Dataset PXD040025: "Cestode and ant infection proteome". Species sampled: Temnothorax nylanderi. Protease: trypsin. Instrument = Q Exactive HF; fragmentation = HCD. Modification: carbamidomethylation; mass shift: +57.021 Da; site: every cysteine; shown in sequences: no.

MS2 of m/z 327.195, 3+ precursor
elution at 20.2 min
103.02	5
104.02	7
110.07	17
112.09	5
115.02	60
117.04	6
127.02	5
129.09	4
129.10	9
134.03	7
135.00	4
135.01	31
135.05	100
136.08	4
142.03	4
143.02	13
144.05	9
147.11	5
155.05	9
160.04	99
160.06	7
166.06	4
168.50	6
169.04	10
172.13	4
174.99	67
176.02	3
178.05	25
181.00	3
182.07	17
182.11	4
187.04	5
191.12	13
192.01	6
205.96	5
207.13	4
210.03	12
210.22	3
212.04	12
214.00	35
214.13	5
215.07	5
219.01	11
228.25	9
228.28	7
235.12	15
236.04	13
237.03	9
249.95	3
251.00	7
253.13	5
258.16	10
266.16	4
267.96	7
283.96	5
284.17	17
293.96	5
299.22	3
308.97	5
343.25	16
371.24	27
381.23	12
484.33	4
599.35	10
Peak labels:
110.07 immonium H
112.09 immonium R-NH3
129.10 y1-H2O
147.11 y1
191.12 y3++
258.16 b2
266.16 y2-H2O
284.17 y2
343.25 a3
371.24 b3
381.23 y3
484.33 b4
599.35 b5
Putative peptide: RTIIDPHK
Match confidence: 99%
Monoisotopic mass: 978.5611 Da | Explained intensity: 17% | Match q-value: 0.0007 | Observed mass: 978.563 Da